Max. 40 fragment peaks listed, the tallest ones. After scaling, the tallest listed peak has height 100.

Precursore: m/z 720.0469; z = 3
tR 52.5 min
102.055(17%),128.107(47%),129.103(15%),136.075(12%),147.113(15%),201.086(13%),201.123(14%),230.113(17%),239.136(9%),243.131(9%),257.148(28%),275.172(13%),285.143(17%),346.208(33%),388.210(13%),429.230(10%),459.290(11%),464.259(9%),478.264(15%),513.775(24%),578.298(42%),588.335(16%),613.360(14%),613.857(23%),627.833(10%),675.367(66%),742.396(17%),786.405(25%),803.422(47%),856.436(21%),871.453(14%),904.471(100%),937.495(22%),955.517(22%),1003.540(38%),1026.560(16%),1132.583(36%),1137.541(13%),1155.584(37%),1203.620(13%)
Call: (+42.01)-LESEKLNVAEVTQSEIAQK
How sure: 99%
Molecular formula: C92H156N24O35 | Calculated monoisotopic mass: 2157.1165 Da | Explained intensity: 86% | From protein: Alpha-parvin (PARVA, Q9NVD7) | Position in protein: 136-154 | Species: Homo sapiens | Order taken from the database: L1-E2, S3-L6
Fragment matches:
102.055(17%) = immonium E,128.107(47%) = a1,129.103(15%) = y1-H2O,136.075(12%) = ?,147.113(15%) = y1,201.086(13%) = int AE,201.123(14%) = int VT,230.113(17%) = int TQ,239.136(9%) = ?,243.131(9%) = int EI,257.148(28%) = a2,275.172(13%) = y2,285.143(17%) = b2,346.208(33%) = y3,388.210(13%) = ?,429.230(10%) = ?,459.290(11%) = y4,464.259(9%) = ?,478.264(15%) = b8++,513.775(24%) = b9++,578.298(42%) = b10++,588.335(16%) = y5,613.360(14%) = ?,613.857(23%) = ?,627.833(10%) = b11++,675.367(66%) = y6,742.396(17%) = b6,786.405(25%) = y7-NH3,803.422(47%) = y7,856.436(21%) = b7,871.453(14%) = ?,904.471(100%) = y8,937.495(22%) = y17++,955.517(22%) = b8,1003.540(38%) = y9,1026.560(16%) = ?,1132.583(36%) = y10,1137.541(13%) = ?,1155.584(37%) = b10,1203.620(13%) = y11

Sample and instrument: The sample under study is from Homo sapiens. enzyme=trypsin. The method of fragmentation was HCD.